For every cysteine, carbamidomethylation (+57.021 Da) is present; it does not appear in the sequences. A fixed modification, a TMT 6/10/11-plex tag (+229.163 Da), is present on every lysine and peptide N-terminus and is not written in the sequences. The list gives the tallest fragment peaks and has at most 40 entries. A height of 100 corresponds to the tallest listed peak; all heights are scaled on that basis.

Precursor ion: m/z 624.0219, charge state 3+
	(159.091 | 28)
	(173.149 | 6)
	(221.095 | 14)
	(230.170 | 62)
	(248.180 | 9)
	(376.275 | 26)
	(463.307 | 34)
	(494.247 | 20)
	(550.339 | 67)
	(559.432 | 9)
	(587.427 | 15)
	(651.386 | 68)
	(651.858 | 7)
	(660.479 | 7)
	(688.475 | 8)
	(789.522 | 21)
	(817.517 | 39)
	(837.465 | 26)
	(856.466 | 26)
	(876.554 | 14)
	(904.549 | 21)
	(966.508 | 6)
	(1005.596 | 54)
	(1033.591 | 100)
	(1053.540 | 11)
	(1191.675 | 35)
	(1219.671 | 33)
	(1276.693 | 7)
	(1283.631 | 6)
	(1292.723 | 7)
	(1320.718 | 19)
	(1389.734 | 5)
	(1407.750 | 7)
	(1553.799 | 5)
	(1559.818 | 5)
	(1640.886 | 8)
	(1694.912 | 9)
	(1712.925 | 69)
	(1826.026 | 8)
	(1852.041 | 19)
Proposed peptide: KTESEWTSSK 0.99
Mods: only the fixed ones
Elemental formula: C74[13C]12H139N16[15N]3O26
Intensity explained: 78%
Bond coverage: 9 of 9
Measured neutral mass: 1869.044 Da
Ions assigned: 159.091 is immonium W, 230.170 is cleaved tag, 376.275 is y1, 463.307 is y2, 550.339 is y3, 559.432 is a1, 587.427 is b1, 651.386 is y4, 651.858 is b7-H2O²⁺, 660.479 is a2, 688.475 is b2, 789.522 is a3, 817.517 is b3, 837.465 is y5, 876.554 is a4, 904.549 is b4, 966.508 is y6, 1005.596 is a5, 1033.591 is b5, 1053.540 is y7, 1191.675 is a6, 1219.671 is b6, 1283.631 is y9, 1292.723 is a7, 1320.718 is b7, 1389.734 is b8-H2O, 1407.750 is b8

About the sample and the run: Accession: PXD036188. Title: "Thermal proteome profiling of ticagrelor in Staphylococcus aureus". The sample was sourced from Staphylococcus aureus. Recorded for this sample: tmt mix: ticagrelor doses and temperatures (2D thermal proteome profiling). Cleaved with trypsin. The experiment used Q Exactive as its mass spectrometer.